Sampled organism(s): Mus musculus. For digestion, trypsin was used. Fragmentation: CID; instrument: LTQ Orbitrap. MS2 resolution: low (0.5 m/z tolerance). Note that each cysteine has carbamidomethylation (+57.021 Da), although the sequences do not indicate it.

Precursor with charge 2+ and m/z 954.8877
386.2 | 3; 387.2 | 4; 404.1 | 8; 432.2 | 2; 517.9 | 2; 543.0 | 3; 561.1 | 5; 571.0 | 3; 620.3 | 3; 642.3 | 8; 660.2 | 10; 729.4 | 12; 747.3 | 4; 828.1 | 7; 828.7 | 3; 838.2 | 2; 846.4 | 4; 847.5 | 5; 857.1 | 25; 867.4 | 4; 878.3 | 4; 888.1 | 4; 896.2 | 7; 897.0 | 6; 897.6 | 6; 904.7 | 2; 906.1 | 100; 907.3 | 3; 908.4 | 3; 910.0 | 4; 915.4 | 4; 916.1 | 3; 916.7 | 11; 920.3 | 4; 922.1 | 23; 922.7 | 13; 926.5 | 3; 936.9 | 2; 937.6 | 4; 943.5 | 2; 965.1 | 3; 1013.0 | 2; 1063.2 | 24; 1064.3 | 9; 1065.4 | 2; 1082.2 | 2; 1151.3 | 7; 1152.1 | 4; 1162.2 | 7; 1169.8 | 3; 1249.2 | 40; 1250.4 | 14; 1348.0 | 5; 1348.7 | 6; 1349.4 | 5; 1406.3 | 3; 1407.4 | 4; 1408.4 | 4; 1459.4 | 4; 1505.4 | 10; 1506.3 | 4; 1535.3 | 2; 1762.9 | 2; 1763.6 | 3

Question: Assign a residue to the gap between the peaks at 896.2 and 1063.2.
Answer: With a residue mass of 167.0, serine (S) with phosphorylation matches the gap of 167.0.

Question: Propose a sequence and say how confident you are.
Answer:
1. SCLAEVSVS(ph)S(ph)PEVQEK [0.98]

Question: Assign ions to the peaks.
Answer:
404.1 → y3+
729.4 → y6+
896.2 → y7+
1063.2 → y8+
1249.2 → y10+
432.2 → b4+
561.1 → b5+
660.2 → b6+
747.3 → b7+
846.4 → b8+
1406.3 → b12+
1505.4 → b13+
386.2 → y3-H2O+
965.1 → y8-H3PO4+
1151.3 → y10-H3PO4+
1459.4 → y12-H2O+
543.0 → b5-H2O+
642.3 → b6-H2O+
915.4 → b9-H3PO4+
1082.2 → b10-H3PO4+
1407.4 → b13-H3PO4+
906.1 → prec-H3PO4++
1152.1 → y10-H3PO4+ isotope
1408.4 → b13-H3PO4+ isotope
1506.3 → b13+ isotope

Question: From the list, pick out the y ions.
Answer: y3, y6, y7, y8 and y10.

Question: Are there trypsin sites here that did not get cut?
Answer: There are none.